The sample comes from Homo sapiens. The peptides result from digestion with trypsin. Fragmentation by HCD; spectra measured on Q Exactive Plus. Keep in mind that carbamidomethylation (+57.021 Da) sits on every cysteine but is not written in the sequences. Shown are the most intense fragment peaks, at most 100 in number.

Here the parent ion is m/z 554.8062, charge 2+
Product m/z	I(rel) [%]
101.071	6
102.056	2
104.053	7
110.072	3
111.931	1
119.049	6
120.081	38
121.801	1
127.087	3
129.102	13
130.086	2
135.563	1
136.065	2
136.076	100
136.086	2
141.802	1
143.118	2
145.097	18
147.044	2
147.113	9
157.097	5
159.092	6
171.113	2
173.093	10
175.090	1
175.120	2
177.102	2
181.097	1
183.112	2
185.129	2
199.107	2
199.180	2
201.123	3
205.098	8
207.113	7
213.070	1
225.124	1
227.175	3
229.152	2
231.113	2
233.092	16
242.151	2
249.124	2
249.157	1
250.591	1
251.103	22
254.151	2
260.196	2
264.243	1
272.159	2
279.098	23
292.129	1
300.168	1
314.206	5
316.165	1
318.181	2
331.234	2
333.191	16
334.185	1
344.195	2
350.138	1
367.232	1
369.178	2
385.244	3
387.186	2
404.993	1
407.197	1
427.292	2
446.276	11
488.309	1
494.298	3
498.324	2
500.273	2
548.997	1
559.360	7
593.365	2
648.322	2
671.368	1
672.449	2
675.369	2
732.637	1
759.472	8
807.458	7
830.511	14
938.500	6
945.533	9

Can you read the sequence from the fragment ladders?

A precursor at m/z 554.8062 with charge 2+ means a neutral mass of 1107.598 Da.

y ladder, starting at 19.018 for water plus a proton, read from the C-terminus:
y1 147.113: +128.095 = K
y2 333.191: +186.078 = W
y3 446.276: +113.085 = L/I
y4 559.360: +113.084 = L/I
y5 672.449: +113.089 = L/I
y6 759.472: +87.023 = S
y7 830.511: +71.039 = A
y8 945.533: +115.022 = D
MH+ minus the last y ion: 163.07 = Y

The b ladder begins at 1.007 (a proton) and is read from the N-terminus:
b2 279.098: +278.091 = a gap that may be D + Y, or F + M, or M + M(+15.99) (this step gives no order)
b3 350.138: +71.040 = A

This spectrum was matched to YDASILLWK, which has a computed mass of 1107.596 Da. Telling L from I takes more than these masses.

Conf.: 99%
Explained peaks: y1 at 147.113 | y2 at 333.191 | y3 at 446.276 | y4 at 559.360 | y5 at 672.449 | y6 at 759.472 | y7 at 830.511 | y8 at 945.533 | b2 at 279.098 | b3 at 350.138 | y1-H2O at 129.102 | y1-NH3 at 130.086 | y2-NH3 at 316.165 | a2 at 251.103 | internal SI-H2O at 183.112 | internal IL-CO at 199.180 | internal SI at 201.123 | internal IL at 227.175 | internal ASI-H2O at 254.151 | internal ASI at 272.159 | internal LW at 300.168 | internal SIL at 314.206 | internal ASIL at 385.244 | internal DASI at 387.186 | internal SILL at 427.292 | imm. Y at 136.076 | imm. W at 159.092